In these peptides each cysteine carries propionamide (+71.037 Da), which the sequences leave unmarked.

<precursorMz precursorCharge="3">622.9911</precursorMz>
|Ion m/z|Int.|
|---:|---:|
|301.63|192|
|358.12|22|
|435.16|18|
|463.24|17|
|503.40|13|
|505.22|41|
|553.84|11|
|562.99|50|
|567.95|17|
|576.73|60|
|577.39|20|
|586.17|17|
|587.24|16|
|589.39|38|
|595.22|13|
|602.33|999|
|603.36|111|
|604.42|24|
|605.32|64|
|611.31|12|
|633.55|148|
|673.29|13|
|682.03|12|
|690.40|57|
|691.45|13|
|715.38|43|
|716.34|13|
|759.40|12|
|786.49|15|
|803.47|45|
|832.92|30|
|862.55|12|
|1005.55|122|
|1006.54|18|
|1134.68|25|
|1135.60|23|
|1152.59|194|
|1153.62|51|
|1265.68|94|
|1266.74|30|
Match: TTFLNILSDFIPSNER
Probability: 99%
Modified residues: none
Chemical formula: C84H131N21O27
Theoretical neutral mass: 1865.9523 Da
Precursor error: -0.5 ppm
Share of listed intensity explained: 87%
Backbone bonds with an ion: 9 of 15
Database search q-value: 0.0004
Observed mass: 1865.951 Da
Peak labels: 301.63 is y5(2+); 358.12 is y6(2+); 463.24 is b4; 505.22 is y4; 576.73 is b10(2+); 577.39 is b5; 589.39 is y10(2+); 602.33 is y5; 603.36 is y5+i; 633.55 is b11(2+); 690.40 is b6; 691.45 is b6+i; 715.38 is y6; 716.34 is y6+i; 803.47 is b7; 832.92 is y14(2+); 1005.55 is b9; 1006.54 is b9+i; 1134.68 is b10-18; 1152.59 is b10; 1153.62 is b10+i; 1265.68 is b11; 1266.74 is b11+i

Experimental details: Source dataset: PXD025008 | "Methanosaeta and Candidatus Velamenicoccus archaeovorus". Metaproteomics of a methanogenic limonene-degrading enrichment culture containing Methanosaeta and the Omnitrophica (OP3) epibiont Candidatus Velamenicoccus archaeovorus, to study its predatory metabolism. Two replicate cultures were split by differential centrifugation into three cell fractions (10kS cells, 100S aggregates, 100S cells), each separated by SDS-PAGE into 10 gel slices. Experimental condition: run type: fraction series; organism: Methanosaeta and Candidatus Velamenicoccus archaeovorus (enrichment culture); material: cells; medium: methanogenic medium with limonene as carbon source; fraction: gel slice 01. enzyme=trypsin. Measured on LTQ Orbitrap Velos (CID). Fragment masses are of low resolution, good to about 0.5 m/z.